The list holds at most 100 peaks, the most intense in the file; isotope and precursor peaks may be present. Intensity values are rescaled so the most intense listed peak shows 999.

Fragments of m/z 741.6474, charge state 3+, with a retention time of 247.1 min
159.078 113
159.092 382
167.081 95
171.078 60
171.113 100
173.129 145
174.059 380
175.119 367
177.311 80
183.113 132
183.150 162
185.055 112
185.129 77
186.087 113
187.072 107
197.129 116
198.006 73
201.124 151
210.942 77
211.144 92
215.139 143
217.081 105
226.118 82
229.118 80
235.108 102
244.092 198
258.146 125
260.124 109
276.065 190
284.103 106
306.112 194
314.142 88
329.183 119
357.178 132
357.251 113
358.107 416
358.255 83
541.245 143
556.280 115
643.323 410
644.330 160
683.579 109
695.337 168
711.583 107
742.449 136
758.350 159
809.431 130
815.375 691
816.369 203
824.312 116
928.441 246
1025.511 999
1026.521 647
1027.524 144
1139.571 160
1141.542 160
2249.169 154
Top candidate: (ac)-MDC(cam)YTANWNPLGDSAFYR
Probability correct: 90%
Modifications: acetylation on the N-terminus and carbamidomethylation on C3
Chemical formula: C98H135N25O31S2
Calculated mass: 2221.9197 Da
Mass error: +0.3 ppm
Share of listed intensity explained: 49%
Measured neutral mass: 2221.920 Da
Residues whose order the peaks leave open: D2-N9, P10-L11, S14-Y17
Peak assignments:
- 159.078: int SA
- 159.092: imm(W)
- 171.113: int LG
- 174.059: b1+
- 175.119: y1+
- 183.150: int PL-CO
- 186.087: int AN
- 211.144: int PL
- 276.065: int DC(cam)
- 643.323: y5+
- 644.330: y5+ 13C
- 758.350: y6+
- 815.375: y7+
- 1025.511: y9+
- 1026.521: y9+ 13C
- 1027.524: y9+ 13C2

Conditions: In terms of species, the sample is from Homo sapiens. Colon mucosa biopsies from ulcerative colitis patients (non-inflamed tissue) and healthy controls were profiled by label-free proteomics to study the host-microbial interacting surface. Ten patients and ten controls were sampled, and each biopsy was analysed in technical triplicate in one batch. Sample details: material: colon mucosa biopsy (sigmoid); clinical group: healthy control; method: nanoLC C18, Q Exactive Plus, positive DDA, label-free. The protease used was trypsin. The spectra were recorded with HCD fragmentation.